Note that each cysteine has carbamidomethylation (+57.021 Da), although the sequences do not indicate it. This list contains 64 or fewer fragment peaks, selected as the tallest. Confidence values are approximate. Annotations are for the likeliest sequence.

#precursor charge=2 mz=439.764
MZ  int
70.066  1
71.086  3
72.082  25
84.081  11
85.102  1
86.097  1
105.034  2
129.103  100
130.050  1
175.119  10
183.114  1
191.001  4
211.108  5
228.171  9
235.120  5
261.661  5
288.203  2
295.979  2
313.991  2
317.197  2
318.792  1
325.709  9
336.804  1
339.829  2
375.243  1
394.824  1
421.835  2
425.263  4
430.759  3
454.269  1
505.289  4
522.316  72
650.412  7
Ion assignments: 522.316 = y4; 72.082 = V immonium; 84.081 = K-NH3 immonium; 175.119 = y1; 325.709 = y5(2+); 228.171 = internal-VK; 650.412 = y5; 211.108 = b2-H2O; 261.661 = y4(2+); 235.120 = internal-PH; 425.263 = y3; 505.289 = y4-NH3; 430.759 = prec-H2O(2+); 288.203 = y2; 317.197 = y5-NH3(2+); 70.066 = P immonium; 454.269 = b4; 375.243 = y6(2+); 130.050 = b1; 86.097 = L/I immonium
Possible sequences:
1) [Acetyl]-SVKPHLR 0.99
PTMs: acetylation on the N-terminus | Elemental formula: C39H67N13O10 | Matched intensity: 59% | Cleavages seen: 6 of 6 | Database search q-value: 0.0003 | Precursor neutral mass: 877.513 Da

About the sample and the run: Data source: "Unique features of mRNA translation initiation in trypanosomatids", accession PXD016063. Organisms in this study: Leishmania tarentolae and Trypanosoma cruzi strain CL Brener. Proteins were proteolysed with trypsin. Acquisition instrument: Q Exactive.